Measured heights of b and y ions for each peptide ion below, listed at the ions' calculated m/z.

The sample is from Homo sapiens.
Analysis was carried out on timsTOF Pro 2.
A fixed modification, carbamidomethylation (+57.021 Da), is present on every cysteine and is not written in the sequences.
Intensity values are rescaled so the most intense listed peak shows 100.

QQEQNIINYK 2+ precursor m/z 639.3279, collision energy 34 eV
386.17; 80 b3
424.22; 56 y3
537.30; 100 y4
650.39; 41 y5
741.35; 76 b6
764.43; 61 y6
892.49; 46 y7
1021.53; 29 y8
1149.59; 56 y9

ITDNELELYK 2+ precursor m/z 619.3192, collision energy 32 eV
310.18; 25 y2
330.17; 6 b3
423.26; 29 y3
444.21; 41 b4
552.30; 33 y4
573.25; 31 b5
665.39; 56 y5
686.34; 26 b6
794.43; 32 y6
815.38; 14 b7
908.47; 41 y7
1023.50; 100 y8
1091.53; 14 b9
1124.55; 17 y9

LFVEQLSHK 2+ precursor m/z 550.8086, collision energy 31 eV
261.16; 20 b2
284.17; 14 y2
360.23; 16 b3
371.20; 13 y3
484.29; 18 y4
489.27; 7 b4
612.35; 26 y5
617.33; 12 b5
730.41; 11 b6
741.39; 66 y6
840.46; 100 y7
954.50; 12 b8
987.53; 19 y8

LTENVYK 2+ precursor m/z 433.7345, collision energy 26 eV
310.18; 16 y2
523.29; 31 y4
557.29; 21 b5
652.33; 35 y5
753.38; 100 y6

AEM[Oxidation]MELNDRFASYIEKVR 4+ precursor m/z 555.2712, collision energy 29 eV
274.19; 79 y2
322.71; 100 y5²⁺
348.12; 32 b3
402.28; 44 y3
404.24; 65 y6²⁺
447.76; 40 y7²⁺
483.27; 22 y8²⁺
531.32; 89 y4
608.21; 37 b5
627.27; 43 b10²⁺
644.41; 44 y5
692.37; 46 y11²⁺
706.30; 58 b12²⁺
721.29; 54 b6
749.39; 77 y12²⁺
805.94; 99 y13²⁺
807.47; 76 y6
870.46; 88 y14²⁺
894.50; 8 y7
935.98; 83 y15²⁺
965.54; 56 y8
1106.46; 41 b9

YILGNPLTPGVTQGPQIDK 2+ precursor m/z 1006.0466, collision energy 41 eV
277.15; 42 b2
390.24; 28 b3
447.26; 85 b4
561.30; 82 b5
600.34; 45 y5
657.36; 63 y6
658.36; 50 b6
771.44; 79 b7
785.42; 10 y7
872.49; 100 b8
886.46; 77 y8
969.54; 32 b9
985.53; 42 y9
1042.55; 11 y10
1125.63; 25 b11
1139.61; 82 y11
1226.68; 42 b12
1240.65; 12 y12
1353.74; 47 y13
1354.74; 45 b13
1450.79; 45 y14

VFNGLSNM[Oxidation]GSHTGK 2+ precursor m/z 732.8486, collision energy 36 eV
361.19; 100 b3
442.24; 84 y4
529.27; 14 y5
586.29; 74 y6
732.37; 66 b7
733.33; 82 y7
847.37; 47 y8
934.40; 79 y9
936.42; 39 b9
1047.49; 67 y10
1104.51; 55 y11
1218.55; 49 y12
1261.56; 45 b12

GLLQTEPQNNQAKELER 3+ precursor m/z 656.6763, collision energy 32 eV
284.20; 28 b3
304.16; 25 y2
373.21; 16 y6²⁺
412.26; 22 b4
417.25; 20 y3
513.30; 21 b5
546.29; 33 y4
551.29; 28 y9²⁺
615.32; 29 y10²⁺
642.35; 17 b6
663.84; 100 y11²⁺
674.38; 28 y5
728.36; 27 y12²⁺
745.42; 22 y6
778.89; 98 y13²⁺
842.92; 76 y14²⁺
867.46; 16 b8
873.48; 20 y7
899.46; 19 y15²⁺
981.50; 4 b9
987.52; 26 y8
1101.56; 25 y9
1326.68; 5 y11